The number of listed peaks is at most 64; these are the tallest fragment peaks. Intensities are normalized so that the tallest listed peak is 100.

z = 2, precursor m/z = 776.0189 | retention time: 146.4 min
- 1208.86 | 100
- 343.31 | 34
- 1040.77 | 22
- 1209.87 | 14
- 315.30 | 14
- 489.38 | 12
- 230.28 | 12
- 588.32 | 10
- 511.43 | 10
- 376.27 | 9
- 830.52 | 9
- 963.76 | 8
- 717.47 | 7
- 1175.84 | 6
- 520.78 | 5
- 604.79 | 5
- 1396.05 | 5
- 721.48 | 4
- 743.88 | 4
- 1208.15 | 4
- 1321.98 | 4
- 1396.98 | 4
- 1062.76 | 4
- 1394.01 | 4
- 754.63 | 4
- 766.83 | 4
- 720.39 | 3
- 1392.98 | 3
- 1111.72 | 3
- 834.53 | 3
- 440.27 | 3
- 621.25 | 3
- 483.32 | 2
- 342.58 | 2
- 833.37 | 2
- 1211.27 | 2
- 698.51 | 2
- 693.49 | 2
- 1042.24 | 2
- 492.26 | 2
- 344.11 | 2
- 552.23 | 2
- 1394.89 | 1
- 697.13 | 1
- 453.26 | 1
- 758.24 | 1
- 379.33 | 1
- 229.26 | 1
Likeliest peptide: (+229.16)-LPAPILEVLK(+229.16), probability 0.99
Mods: a TMT 6/10/11-plex tag on the N-terminus and a TMT 6/10/11-plex tag on K10 | Monoisotopic mass: 1550.0213 Da | Precursor error: +1.3 ppm | Explained intensity: 76% | Cleavages seen: 8 of 9 | From protein: RNA helicase (PAPYR_702, A0ABQ8UW72) | Location: 179-188 | Species: Paratrimastix pyriformis
Assigned peaks: 1208.86: y9 | 343.31: b1 | 1040.77: y7 | 1209.87: y9 isotope | 315.30: a1 | 489.38: y2 | 588.32: y3 | 511.43: b3 | 376.27: y1 | 830.52: y5 | 963.76: b7 | 717.47: y4 | 1175.84: b9 | 721.48: b5 | 1062.76: b8 | 1111.72: y8 | 834.53: b6 | 440.27: b2 | 483.32: a3

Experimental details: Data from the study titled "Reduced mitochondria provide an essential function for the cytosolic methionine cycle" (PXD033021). organism=Paratrimastix pyriformis. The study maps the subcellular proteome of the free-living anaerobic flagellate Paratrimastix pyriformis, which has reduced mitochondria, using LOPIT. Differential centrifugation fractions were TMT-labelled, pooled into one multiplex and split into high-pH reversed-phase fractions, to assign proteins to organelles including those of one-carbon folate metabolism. Experimental condition: material: cells; tmt channels: differential centrifugation subcellular fractions (LOPIT). Enzyme used for proteolysis: trypsin. How were the spectra acquired? On Orbitrap Fusion, using CID. Fragment tolerance: 0.5 m/z.